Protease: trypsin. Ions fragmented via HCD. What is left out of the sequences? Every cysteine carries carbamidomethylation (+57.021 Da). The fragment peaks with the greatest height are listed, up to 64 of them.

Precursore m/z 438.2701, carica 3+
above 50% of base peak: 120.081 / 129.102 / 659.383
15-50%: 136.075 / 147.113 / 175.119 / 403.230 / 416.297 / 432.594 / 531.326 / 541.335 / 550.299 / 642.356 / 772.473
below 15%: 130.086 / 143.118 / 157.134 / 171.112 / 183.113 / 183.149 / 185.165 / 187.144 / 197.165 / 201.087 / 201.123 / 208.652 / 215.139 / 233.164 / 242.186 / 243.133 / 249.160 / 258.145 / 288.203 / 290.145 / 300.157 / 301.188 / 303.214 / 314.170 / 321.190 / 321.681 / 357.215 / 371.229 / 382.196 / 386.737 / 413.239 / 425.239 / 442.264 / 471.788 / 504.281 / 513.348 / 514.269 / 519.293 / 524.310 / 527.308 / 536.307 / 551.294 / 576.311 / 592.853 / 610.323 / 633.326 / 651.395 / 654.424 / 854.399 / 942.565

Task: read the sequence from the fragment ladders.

Precursor at m/z 438.2701 and 3+, hence neutral mass 1311.788 Da.

For the y series, read from the C-terminus and start from water plus a proton (19.018):
y1 147.113: +128.095 = K
y2 303.214: +156.101 = R
y3 416.297: +113.083 = L/I
y4 531.326: +115.029 = D
y5 659.383: +128.057 = Q
y6 772.473: +113.090 = L/I
y8 942.565: +170.092 = a gap that could be A + V, or G + L/I
Gap from the last y ion to MH+: 370.23 = a stretch of undetermined residues

For the b series, read from the N-terminus and start from a proton (1.007):
b2 242.186: +241.179 = a gap that could be K + L/I
b3 371.229: +129.043 = E
b4 442.264: +71.035 = A
b5 541.335: +99.071 = V
b6 654.424: +113.089 = L/I

What the steps support is (241.179 Da)EAVLQDLRK; they leave the rest open. L stands for leucine or isoleucine, which have the same mass.

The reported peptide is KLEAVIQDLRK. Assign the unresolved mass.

Gap 241.179 -> KL (241.179)
Whole peptide: calculated 1311.787 Da, measured 1311.788.

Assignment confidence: confident
Matched peaks:
129.10	y1-H2O
130.09	y1-NH3
143.12	AV-CO internal
147.11	y1
171.11	AV internal
201.09	EA internal
208.65	y3²⁺
215.14	LE-CO internal
242.19	b2
243.13	LE internal
300.16	EAV internal
303.21	y2
314.17	LEA internal
321.19	y5-H2O²⁺
321.68	y5-NH3²⁺
371.23	b3
386.74	y6²⁺
413.24	LEAV internal
416.30	y3
425.24	b4-NH3
432.59	precursor-NH3³⁺
442.26	b4
471.79	y8²⁺
524.31	b5-NH3
527.31	y9-H2O²⁺
531.33	y4
536.31	y9²⁺
541.34	b5
592.85	y10²⁺
642.36	y5-NH3
654.42	b6
659.38	y5
772.47	y6
942.57	y8